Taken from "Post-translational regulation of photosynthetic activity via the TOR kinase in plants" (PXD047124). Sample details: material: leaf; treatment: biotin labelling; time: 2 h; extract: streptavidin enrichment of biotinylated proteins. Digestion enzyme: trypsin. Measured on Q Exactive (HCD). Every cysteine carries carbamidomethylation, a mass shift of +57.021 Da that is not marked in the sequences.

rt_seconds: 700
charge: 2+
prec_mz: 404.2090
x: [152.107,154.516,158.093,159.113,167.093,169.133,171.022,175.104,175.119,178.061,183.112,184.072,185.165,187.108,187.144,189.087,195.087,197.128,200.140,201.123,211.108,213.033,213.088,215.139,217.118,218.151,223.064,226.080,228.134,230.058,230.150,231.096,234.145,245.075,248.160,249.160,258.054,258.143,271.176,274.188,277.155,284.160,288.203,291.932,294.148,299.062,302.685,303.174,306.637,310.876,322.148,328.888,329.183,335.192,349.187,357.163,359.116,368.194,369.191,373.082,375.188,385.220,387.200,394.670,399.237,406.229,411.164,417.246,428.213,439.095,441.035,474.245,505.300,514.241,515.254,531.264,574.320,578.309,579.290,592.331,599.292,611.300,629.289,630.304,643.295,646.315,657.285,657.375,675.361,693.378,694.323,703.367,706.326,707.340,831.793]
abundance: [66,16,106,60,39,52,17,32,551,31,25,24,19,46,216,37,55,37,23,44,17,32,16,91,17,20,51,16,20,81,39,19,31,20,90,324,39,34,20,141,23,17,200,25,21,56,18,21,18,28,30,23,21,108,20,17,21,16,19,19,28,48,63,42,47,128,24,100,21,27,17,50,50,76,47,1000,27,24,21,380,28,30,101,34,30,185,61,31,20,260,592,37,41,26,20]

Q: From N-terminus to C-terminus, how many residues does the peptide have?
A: Residues: 7.

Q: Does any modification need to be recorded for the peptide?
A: No, none.

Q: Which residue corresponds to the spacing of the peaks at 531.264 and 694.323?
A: The spacing of 163.059 matches tyrosine (Y), whose residue mass is 163.063.

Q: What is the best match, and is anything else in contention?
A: IYGGNQR [0.95]

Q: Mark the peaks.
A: y5 = 531.264, y6 = 694.323, y1 = 175.119, a2 = 249.160, y1-NH3 = 158.093, y5-NH3 = 514.241, y4 = 474.245, b2 = 277.155, y2 = 303.174

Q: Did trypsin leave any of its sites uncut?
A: Missed sites: 0.